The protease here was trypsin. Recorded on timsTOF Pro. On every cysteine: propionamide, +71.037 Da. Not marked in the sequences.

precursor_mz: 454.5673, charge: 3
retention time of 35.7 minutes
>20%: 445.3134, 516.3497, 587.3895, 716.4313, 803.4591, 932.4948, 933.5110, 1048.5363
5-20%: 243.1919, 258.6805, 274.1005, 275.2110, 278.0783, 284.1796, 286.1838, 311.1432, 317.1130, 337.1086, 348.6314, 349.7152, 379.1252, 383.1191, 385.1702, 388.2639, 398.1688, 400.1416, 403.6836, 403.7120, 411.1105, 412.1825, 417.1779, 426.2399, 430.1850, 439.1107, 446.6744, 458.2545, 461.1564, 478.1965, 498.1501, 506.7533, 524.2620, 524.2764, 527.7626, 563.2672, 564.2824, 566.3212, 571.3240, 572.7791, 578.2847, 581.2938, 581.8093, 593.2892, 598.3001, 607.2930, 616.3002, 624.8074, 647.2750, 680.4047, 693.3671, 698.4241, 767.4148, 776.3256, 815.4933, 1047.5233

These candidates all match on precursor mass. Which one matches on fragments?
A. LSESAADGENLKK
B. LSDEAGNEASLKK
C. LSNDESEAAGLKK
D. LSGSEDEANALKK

(C)
Matched b and y ion counts: 3 for A, 3 for B, 13 for C and 3 for D.

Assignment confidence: near certain
Annotation:
803.4591,y8
587.3895,y6
716.4313,y7
445.3134,y4
516.3497,y5
932.4948,y9
616.3002,y12-NH3^2
349.7152,y7-H2O^2
572.7791,y11-NH3^2
1047.5233,y10
581.2938,y11^2
624.8074,y12^2
258.6805,y5^2
275.2110,y2
430.1850,b4
524.2764,y10^2
698.4241,y7-H2O
412.1825,b4-H2O